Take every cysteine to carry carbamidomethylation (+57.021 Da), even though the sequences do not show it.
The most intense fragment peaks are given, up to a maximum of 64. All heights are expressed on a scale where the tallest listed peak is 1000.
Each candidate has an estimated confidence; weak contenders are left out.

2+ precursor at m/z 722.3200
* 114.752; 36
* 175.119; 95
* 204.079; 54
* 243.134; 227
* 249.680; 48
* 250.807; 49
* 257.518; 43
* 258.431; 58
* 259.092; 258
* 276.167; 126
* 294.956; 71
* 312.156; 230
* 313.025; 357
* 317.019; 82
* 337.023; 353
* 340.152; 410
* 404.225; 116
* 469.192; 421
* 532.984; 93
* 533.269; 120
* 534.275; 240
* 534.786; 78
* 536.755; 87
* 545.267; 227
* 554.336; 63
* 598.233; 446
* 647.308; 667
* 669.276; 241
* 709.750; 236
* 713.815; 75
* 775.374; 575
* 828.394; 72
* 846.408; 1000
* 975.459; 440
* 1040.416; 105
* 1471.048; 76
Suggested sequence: [Gln->pyro-Glu]-QDLEEAQNEQTR
Confidence: 0.99
Elemental formula: C57H90N18O26
Calculated mass: 1442.6274 Da
Intensity explained: 71%
Bonds covered: 9 of 11
Protein match: Kinesin-like protein KIF3C (KIF3C, O14782)
Taxon: Homo sapiens
Neutral mass: 1442.625 Da
Annotation: 175.119 = y1, 276.167 = y2, 404.225 = y3, 533.269 = y4, 647.308 = y5, 775.374 = y6, 846.408 = y7, 975.459 = y8, 340.152 = b3, 469.192 = b4, 598.233 = b5, 669.276 = b6, 1040.416 = b9, 828.394 = y7-H2O, 312.156 = a3, 713.815 = p-NH3^2, 243.134 = internal LE, 259.092 = internal EE

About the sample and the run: Sample origin: Homo sapiens. Proteolysis: trypsin. The fragmentation method was HCD.